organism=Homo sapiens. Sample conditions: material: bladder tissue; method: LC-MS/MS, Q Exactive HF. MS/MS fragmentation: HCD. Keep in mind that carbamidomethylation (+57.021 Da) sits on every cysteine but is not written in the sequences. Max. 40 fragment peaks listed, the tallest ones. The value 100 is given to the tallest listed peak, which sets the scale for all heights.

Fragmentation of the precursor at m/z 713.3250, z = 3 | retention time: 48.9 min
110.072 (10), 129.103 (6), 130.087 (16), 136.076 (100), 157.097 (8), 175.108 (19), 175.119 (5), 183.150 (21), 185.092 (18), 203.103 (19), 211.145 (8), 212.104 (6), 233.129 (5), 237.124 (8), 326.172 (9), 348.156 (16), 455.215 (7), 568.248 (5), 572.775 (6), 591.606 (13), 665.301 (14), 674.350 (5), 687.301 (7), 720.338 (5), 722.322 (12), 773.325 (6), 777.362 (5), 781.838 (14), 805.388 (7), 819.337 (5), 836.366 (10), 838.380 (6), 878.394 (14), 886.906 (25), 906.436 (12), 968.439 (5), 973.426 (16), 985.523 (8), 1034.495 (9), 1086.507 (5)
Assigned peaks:
y5 568.25
y6 665.30
y7 722.32
y8 836.37
y9 973.43
y10 1086.51
y14²⁺ 781.84
y15²⁺ 838.38
y16²⁺ 886.91
y16³⁺ 591.61
y17²⁺ 968.44
b2 203.10
y8-NH3 819.34
y14-NH3²⁺ 773.33
y16-NH3²⁺ 878.39
b2-H2O 185.09
b3-H2O 348.16
a2 175.11
internal PI-CO 183.15
internal PI 211.15
internal PID 326.17
internal PIDE 455.22
internal PIDETM 687.30
immonium H 110.07
immonium Y 136.08
Sequences that fit:
1. TTYPIDETMIHNGPPHNSN (prob. 99%)
Formula: C91H136N26O32S
Theoretical neutral mass: 2136.9535 Da
Bond coverage: 10 of 18
Observed mass: 2136.953 Da
Residues whose order the peaks leave open: D6-M9, P15-N19